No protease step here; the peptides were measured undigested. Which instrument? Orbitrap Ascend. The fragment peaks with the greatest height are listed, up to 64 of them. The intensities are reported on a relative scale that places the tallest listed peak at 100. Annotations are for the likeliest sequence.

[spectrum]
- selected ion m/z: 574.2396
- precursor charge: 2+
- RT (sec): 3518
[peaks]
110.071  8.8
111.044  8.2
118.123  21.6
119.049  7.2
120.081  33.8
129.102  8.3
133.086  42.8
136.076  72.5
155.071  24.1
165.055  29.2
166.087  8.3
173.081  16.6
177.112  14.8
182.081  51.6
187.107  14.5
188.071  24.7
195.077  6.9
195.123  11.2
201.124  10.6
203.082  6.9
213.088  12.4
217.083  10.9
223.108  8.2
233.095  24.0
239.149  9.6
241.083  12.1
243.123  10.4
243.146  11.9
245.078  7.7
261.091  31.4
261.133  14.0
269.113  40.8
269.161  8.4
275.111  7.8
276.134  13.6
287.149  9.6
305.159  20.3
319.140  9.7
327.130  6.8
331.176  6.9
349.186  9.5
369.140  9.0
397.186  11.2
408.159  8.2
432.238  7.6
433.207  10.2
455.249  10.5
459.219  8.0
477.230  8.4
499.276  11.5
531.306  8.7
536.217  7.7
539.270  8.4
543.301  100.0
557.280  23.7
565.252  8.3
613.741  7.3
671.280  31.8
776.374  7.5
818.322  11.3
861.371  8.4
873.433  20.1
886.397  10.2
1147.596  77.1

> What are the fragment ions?
y1 182.081 | y2 269.113 | b2 261.091 | b3 408.159 | b4 536.217 | a2 233.095 | immonium F 120.081 | immonium Y 136.076

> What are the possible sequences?
MEFQNTQSY (secure, 99%)

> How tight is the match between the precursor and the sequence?
m/z (calc) = 574.2399; error = -0.5 ppm.